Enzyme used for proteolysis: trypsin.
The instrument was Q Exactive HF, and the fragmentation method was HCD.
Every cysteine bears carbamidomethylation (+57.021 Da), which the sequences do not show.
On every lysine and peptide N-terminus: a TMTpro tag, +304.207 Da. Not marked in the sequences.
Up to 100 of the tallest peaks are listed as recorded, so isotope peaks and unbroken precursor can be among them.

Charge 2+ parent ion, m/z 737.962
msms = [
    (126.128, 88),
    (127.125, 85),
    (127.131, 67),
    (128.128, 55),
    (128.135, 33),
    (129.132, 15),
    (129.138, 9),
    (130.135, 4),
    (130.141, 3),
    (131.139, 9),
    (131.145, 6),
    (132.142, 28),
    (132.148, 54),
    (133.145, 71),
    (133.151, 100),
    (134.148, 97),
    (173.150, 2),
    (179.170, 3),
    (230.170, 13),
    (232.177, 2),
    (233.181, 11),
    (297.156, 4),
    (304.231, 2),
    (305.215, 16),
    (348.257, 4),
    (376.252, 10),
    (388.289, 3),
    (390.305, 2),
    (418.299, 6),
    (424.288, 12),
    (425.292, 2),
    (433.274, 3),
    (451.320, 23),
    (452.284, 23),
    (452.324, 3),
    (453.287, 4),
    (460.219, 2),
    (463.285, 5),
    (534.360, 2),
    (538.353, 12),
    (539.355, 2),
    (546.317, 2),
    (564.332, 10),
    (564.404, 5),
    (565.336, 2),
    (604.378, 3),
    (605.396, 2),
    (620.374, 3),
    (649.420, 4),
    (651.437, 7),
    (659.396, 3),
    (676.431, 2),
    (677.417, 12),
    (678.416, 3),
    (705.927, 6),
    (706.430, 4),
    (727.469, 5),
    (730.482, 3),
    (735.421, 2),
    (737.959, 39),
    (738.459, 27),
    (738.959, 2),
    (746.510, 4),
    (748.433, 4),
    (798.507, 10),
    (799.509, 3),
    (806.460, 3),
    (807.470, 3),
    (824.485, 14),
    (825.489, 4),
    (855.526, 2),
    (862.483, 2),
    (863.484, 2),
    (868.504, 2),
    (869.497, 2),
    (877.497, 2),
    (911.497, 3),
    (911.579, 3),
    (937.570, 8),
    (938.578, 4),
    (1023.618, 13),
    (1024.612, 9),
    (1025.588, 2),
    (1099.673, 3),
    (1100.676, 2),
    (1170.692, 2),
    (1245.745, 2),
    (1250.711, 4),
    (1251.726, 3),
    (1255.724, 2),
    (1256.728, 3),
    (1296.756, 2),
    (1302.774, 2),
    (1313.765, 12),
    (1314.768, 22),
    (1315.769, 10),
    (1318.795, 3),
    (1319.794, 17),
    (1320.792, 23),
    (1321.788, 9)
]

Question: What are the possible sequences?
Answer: ASTIFLSK, probability 99%

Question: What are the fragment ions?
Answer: 133.151 (reporter), 134.148 (reporter), 126.128 (reporter), 127.125 (reporter), 133.145 (reporter), 127.131 (reporter), 128.128 (reporter), 132.148 (reporter), 737.959 (precursor 2+), 128.135 (reporter), 132.142 (reporter), 738.459 (precursor 2+ 13C), 451.320 (y1), 305.215 (tag ion), 129.132 (reporter), 824.485 (b5), 677.417 (b4), 538.353 (y2), 798.507 (y4), 564.332 (b3), 376.252 (b1), 129.138 (reporter), 131.139 (reporter), 937.570 (b6), 651.437 (y3), 131.145 (reporter), 463.285 (b2), 825.489 (b5 13C), 348.257 (a1), 130.135 (reporter), 938.578 (b6 13C), 649.420 (a4), 1099.673 (y7), 799.509 (y4 13C), 678.416 (b4 13C), 130.141 (reporter), 452.324 (y1 13C), 546.317 (b3-H2O), 738.959 (precursor 2+ 13C2), 539.355 (y2 13C), 1100.676 (y7 13C), 565.336 (b3 13C)

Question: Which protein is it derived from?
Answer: Cyclin-Y (CCNY, Q8ND76), residues 65 to 72; it is shared, with other genes numbering 1.

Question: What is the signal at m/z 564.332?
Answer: m/z 564.332 corresponds to b3, i.e. the first 3 residues (AST), charge 1+.